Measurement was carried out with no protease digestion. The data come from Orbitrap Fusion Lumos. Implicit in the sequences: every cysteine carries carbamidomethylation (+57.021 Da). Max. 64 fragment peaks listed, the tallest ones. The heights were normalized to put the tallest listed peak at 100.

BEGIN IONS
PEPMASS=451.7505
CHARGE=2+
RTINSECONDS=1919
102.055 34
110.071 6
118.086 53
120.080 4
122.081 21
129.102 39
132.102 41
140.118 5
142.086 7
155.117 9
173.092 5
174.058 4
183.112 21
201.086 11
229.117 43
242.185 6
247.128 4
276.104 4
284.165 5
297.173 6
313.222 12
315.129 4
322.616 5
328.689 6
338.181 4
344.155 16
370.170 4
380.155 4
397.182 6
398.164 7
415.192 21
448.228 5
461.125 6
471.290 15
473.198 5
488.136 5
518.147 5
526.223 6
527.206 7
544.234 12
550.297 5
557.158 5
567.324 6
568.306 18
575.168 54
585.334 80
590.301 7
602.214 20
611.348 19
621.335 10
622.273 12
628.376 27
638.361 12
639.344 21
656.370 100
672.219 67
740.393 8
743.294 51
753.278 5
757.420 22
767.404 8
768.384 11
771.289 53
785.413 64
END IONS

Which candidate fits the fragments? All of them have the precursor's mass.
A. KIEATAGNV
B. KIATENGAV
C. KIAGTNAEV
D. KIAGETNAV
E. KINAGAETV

It's C: KIAGTNAEV. Matching b and y ions: 3 for A, 4 for B, 9 for C, 4 for D and 3 for E.

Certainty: 99%
Assigned peaks:
118.09 → y1
247.13 → y2
242.19 → b2
313.22 → b3
471.29 → b5
585.33 → b6
656.37 → b7
328.69 → b7 2+
785.41 → b8
229.12 → y2-H2O
567.32 → b6-H2O
568.31 → b6-NH3
284.17 → b6-H2O 2+
638.36 → b7-H2O
639.34 → b7-NH3
767.40 → b8-H2O
768.38 → b8-NH3
628.38 → a7
757.42 → a8
315.13 → internal NAE
344.16 → internal AGTN
102.06 → imm E